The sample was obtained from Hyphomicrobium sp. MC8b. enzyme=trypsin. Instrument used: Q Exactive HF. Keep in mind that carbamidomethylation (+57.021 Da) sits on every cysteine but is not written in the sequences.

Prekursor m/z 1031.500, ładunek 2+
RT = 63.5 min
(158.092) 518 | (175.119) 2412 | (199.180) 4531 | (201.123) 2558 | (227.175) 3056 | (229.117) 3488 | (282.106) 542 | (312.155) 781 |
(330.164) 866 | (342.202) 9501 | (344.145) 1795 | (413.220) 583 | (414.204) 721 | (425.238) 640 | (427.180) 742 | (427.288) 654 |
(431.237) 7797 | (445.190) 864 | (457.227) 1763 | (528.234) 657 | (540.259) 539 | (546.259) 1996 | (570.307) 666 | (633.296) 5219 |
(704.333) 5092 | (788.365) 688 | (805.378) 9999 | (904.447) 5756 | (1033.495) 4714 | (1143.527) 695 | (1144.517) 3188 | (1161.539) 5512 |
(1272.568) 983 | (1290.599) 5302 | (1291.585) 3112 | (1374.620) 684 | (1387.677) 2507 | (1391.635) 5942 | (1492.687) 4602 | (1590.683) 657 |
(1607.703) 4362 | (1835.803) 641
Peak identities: y(1)-NH3+ (158.092); y(1)+ (175.119); a(2)+ (199.180); VT internal (201.123); b(2)+ (227.175); LD internal (229.117); LDT-H2O internal (312.155); LDT internal (330.164); b(3)+ (342.202); DLD internal (344.145); y(3)-NH3+ (414.204); y(3)+ (431.237); DLDT internal (445.190); LDLD internal (457.227); y(4)+ (546.259); b(5)+ (570.307); y(5)+ (633.296); y(6)+ (704.333); y(7)-NH3+ (788.365); y(7)+ (805.378); y(8)+ (904.447); y(9)+ (1033.495); y(10)-H2O+ (1143.527); y(10)-NH3+ (1144.517); y(10)+ (1161.539); y(11)-H2O+ (1272.568); y(11)+ (1290.599); y(12)-NH3+ (1374.620); y(12)+ (1391.635); y(13)+ (1492.687); y(14)-NH3+ (1590.683); y(14)+ (1607.703); y(16)+ (1835.803)
Suggested sequence: ILDLDTTEQEVTASDQQR [99%]
Monoisotopic mass: 2060.9862 Da
Matched intensity: 91%
Backbone bonds with an ion: 15 of 17
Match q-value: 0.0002
Precursor neutral mass: 2060.985 Da
Order taken from the database: none